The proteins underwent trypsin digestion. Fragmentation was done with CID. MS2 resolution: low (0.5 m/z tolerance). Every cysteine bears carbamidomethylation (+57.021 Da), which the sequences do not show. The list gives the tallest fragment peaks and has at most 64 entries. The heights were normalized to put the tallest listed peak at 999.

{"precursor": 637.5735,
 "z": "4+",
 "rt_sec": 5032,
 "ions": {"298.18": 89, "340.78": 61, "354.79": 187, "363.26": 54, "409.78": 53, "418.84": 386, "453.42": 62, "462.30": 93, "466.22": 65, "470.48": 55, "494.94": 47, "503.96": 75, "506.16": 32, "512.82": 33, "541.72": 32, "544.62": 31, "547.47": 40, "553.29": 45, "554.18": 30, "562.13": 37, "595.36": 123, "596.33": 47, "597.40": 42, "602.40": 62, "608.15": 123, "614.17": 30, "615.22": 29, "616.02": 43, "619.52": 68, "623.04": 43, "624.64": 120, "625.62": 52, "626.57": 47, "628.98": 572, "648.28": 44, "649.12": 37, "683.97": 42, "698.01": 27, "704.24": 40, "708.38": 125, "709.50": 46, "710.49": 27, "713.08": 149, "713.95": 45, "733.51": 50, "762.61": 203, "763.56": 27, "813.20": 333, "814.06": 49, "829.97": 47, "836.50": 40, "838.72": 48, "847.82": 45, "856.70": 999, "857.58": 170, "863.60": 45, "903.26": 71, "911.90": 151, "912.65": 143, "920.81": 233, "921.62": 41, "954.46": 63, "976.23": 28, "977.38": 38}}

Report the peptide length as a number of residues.
22 amino acid residues.

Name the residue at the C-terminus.
That is lysine (K).

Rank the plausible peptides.
- GRHDELQSTVENVKDELYLSSK | high, 99%

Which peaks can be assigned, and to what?
  298.18 b5^2
  354.79 b6^2
  418.84 b7^2
  462.30 b8^2
  466.22 b4
  595.36 b5
  596.33 b5 M+1
  708.38 b6
  709.50 b6 M+1
  713.08 y12^2
  762.61 y13^2
  813.20 y14^2
  836.50 b7
  856.70 y15^2
  911.90 y16-H2O^2 or y16-NH3^2
  920.81 y16^2
  954.46 y8